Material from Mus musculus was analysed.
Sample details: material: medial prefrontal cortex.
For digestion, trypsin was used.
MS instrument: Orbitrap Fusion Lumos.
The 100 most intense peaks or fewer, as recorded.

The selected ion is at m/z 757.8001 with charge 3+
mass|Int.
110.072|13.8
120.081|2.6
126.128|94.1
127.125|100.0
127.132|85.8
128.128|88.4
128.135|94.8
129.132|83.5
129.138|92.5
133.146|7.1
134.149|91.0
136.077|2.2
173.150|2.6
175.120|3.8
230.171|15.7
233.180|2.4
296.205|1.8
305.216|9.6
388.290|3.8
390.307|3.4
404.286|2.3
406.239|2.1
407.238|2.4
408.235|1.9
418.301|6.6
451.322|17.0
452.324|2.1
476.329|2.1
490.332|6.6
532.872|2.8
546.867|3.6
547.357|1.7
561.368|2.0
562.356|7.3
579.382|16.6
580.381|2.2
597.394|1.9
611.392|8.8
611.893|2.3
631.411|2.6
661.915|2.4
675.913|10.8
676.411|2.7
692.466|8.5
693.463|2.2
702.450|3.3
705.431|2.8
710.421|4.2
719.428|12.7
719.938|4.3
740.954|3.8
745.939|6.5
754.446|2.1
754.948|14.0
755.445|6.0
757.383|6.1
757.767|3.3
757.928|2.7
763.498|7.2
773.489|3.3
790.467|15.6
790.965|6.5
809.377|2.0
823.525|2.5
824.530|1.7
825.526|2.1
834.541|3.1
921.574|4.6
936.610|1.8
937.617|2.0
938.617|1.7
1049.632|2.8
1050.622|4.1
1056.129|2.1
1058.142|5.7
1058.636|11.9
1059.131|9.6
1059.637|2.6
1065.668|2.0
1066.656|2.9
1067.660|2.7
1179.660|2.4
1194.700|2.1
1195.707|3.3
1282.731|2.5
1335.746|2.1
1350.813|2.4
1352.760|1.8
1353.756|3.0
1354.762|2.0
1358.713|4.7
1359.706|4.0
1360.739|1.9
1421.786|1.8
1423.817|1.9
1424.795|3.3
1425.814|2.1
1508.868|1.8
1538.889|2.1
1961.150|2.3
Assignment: [TMTpro]-LK[TMTpro]ELEESAAIQK[TMTpro] (secure)
Mods: a TMTpro tag on the N-terminus, a TMTpro tag on K2 and a TMTpro tag on K12; Formula: C83[13C]21H178N18[15N]6O30; Error: +5.2 ppm; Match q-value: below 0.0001; Source protein: Monoacylglycerol lipase ABHD6 (Abhd6, Q8R2Y0); Observed mass: 2270.378 Da; Residues the ladder does not order: none
What each peak is:
451.32  y(1)+
579.38  y(2)+
692.47  y(3)+
763.50  y(4)+
834.54  y(5)+
921.57  y(6)+
1050.62  y(7)+
1179.66  y(8)+
1421.79  y(10)+
418.30  b(1)+
490.33  b(3)++
546.87  b(4)++
611.39  b(5)++
1350.81  b(6)+
675.91  b(6)++
719.43  b(7)++
754.95  b(8)++
790.47  b(9)++
561.37  y(2)-H2O+
562.36  y(2)-NH3+
710.42  b(7)-H2O++
745.94  b(8)-H2O++
390.31  a(1)+
305.22  cleaved tag
126.13  reporter ion
127.13  reporter ion
127.13  reporter ion
128.13  reporter ion
128.14  reporter ion
129.13  reporter ion
129.14  reporter ion
133.15  reporter ion
134.15  reporter ion
452.32  y(1)+ isotope
580.38  y(2)+ isotope
611.89  b(5)++ isotope
676.41  b(6)++ isotope
755.45  b(8)++ isotope
790.97  b(9)++ isotope